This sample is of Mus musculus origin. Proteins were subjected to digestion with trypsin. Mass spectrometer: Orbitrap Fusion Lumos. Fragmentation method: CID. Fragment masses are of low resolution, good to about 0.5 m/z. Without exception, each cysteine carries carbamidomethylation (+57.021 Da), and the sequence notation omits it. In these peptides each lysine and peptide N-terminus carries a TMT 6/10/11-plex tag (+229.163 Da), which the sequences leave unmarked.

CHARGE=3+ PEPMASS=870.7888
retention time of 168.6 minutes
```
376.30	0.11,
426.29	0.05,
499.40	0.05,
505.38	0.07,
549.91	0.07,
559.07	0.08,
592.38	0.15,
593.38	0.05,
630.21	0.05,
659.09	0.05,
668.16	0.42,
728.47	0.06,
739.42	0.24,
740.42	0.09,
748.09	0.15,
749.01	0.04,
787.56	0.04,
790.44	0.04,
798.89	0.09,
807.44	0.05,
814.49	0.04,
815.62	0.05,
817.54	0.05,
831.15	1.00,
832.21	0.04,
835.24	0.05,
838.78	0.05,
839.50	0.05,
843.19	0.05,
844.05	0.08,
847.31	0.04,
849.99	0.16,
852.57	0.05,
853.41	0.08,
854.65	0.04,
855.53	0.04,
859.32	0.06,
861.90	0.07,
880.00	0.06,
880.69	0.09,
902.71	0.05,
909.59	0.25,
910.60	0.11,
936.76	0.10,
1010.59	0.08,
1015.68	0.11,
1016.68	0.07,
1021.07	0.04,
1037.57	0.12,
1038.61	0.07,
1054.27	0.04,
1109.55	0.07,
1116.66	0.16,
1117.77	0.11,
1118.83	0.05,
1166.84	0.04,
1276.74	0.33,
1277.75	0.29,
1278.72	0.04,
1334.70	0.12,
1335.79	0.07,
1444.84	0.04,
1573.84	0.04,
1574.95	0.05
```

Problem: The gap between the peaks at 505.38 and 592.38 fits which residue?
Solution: The gap equals 87.00 and corresponds to serine (S), which has a residue mass of 87.03.

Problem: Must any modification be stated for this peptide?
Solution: Reportable modification: yes; oxidation on M17.

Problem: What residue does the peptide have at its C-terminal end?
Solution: Lysine, K.

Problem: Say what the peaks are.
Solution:
376.30 y(1)
505.38 y(2)
592.38 y(3)
739.42 y(4)
852.57 y(5)
909.59 y(6)
1037.57 y(7)
1334.70 y(10)
668.16 y(10)²⁺
748.09 y(11)²⁺
728.47 b(5)
815.62 b(6)
1015.68 b(8)
1116.66 b(9)
1276.74 b(10)
1444.84 b(12)
1573.84 b(13)
880.00 b(15)²⁺
936.76 b(16)²⁺
593.38 y(3) 13C
740.42 y(4) 13C
910.60 y(6) 13C
1016.68 b(8) 13C
1038.61 y(7) 13C
1117.77 b(9) 13C
1277.75 b(10) 13C
1335.79 y(10) 13C
1574.95 b(13) 13C

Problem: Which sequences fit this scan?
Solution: IGQSLSSLTCPAEQGIM[+15.9949]SEK
P(correct): 99%
Other contenders: none close

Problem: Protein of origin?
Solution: Microtubule-actin cross-linking factor 1, isoforms 6/7 (Macf1, Q69ZZ9), residues 1329 to 1348.

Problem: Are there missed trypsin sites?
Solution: The peptide contains none.

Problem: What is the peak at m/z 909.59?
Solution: The identity of the m/z 909.59 peak is y(6): the last 6 residues (GIMSEK), charge 1+.